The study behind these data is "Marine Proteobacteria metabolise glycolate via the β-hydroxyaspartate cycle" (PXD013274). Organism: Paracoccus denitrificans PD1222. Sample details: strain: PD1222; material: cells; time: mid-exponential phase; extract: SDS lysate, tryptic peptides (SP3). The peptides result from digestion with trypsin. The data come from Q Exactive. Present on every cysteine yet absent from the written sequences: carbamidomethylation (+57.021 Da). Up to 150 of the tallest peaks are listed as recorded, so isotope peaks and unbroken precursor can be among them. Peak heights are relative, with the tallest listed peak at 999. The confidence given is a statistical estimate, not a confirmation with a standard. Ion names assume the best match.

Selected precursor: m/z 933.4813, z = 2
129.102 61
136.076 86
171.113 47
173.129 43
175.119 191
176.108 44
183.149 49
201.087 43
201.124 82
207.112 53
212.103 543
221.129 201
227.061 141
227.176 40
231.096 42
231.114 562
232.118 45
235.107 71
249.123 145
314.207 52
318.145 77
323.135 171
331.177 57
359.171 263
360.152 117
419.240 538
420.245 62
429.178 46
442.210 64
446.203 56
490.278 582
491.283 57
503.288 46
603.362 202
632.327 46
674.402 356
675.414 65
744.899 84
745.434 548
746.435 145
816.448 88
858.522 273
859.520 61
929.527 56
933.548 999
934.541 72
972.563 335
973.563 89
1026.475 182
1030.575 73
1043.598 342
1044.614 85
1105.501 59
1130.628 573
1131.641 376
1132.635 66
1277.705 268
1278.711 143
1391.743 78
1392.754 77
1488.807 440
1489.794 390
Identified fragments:
- y1+ +R, 175.119
- y3+ +PF, 419.240
- y4+ +A, 490.278
- y5+ +I, 603.362
- y6+ +A, 674.402
- y7+ +A, 745.434
- y8+ +L, 858.522
- y9+ +N, 972.563
- y10+ +A, 1043.598
- y11+ +S, 1130.628
- y12+ +F, 1277.705
- y13+ +N, 1391.743
- y14+ +P, 1488.807
- y14++, 744.899
- b2+ +FT, 249.123
- b2-H2O+, 231.114
- b3-H2O+, 360.152
- a2+, 221.129
- int FS-CO, 207.112
- int PN, 212.103
- int TE, 231.096
- int FS, 235.107
- int PNF, 359.171
- int PNFS, 446.203
- b2-H2O+ 13C, 232.118
- y3+ 13C, 420.245
- y4+ 13C, 491.283
- y7+ 13C, 746.435
- y8+ 13C, 859.520
- y9+ 13C, 973.563
- y11+ 13C, 1131.641
- y11+ 13C2, 1132.635
- y12+ 13C, 1278.711
- y13+ 13C, 1392.754
Peptide: FTEPNFSANLAAIAPFR 0.99
Precursor error: +0.5 ppm; Share of listed intensity explained: 71%; Cleavages seen: 14 of 16; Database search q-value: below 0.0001; Species: Paracoccus denitrificans; Order taken from the database: F1-T2, P15-F16